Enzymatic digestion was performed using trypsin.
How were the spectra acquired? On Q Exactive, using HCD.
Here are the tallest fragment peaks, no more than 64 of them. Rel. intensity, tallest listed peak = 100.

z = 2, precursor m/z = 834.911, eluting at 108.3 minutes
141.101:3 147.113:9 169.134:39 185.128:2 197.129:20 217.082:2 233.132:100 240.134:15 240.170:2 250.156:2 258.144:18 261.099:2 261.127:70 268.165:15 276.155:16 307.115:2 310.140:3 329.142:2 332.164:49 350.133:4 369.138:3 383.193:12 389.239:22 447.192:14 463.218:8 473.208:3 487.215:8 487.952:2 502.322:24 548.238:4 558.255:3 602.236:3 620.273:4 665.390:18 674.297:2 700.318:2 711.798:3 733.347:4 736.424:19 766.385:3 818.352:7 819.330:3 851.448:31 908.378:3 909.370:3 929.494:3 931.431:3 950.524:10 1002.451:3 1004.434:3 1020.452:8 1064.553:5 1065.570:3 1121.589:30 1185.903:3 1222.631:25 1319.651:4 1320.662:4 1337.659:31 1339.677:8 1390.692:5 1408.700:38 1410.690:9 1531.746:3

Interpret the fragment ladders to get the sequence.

The 2+ precursor at m/z 834.911 corresponds to a neutral mass of 1667.807 Da.

Take water plus a proton (19.018) as the start and read the y series from the C-terminus:
y1 147.113: +128.095 = K
y2 276.155: +129.042 = E
y3 389.239: +113.084 = L/I
y4 502.322: +113.083 = L/I
y5 665.390: +163.068 = Y
y6 736.424: +71.034 = A
y7 851.448: +115.024 = D
y8 950.524: +99.076 = V
y9 1064.553: +114.029 = N
y10 1121.589: +57.036 = G
y11 1222.631: +101.042 = T
y12 1337.659: +115.028 = D
y13 1408.700: +71.041 = A
Last y ion to whole peptide (MH+): 260.11 = possibly L/I + M(+15.99), or P + Y (order not shown)

b fragments, read from the N-terminus, starting with one proton (1.007):
b2 261.127: +260.120 = possibly L/I + M(+15.99), or P + Y (order not shown)
b3 332.164: +71.037 = A
b4 447.192: +115.028 = D
b5 548.238: +101.046 = T
b? 1004.434: +456.196 = an unassigned stretch

These singly charged ions give only part of the sequence: [260.120]ADTGNVDAYLLEK. L = Leu or Ile.

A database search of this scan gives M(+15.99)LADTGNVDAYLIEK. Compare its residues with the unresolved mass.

260.120: M(+15.99)L, 260.119 by calculation
Total: 1667.808 Da calculated, 1667.807 Da from the precursor.

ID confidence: near certain, 99%
Ions assigned: y1+ 147.113 | y2+ 276.155 | y3+ 389.239 | y4+ 502.322 | y5+ 665.390 | y6+ 736.424 | y7+ 851.448 | y8+ 950.524 | y9+ 1064.553 | y10+ 1121.589 | y11+ 1222.631 | y12+ 1337.659 | y13+ 1408.700 | b2+ 261.127 | b3+ 332.164 | b4+ 447.192 | b5+ 548.238 | b10+ 1004.434 | y2-H2O+ 258.144 | y12-H2O+ 1319.651 | y13-H2O+ 1390.692 | b2-CH4SO+ 197.129 | b3-CH4SO+ 268.165 | b4-CH4SO+ 383.193 | a2+ 233.132 | int. LA 185.128 | int. DT 217.082 | int. NVD 329.142 | int. DAY 350.133 | int. DAYL 463.218 | y12-H2O+ M+1 1320.662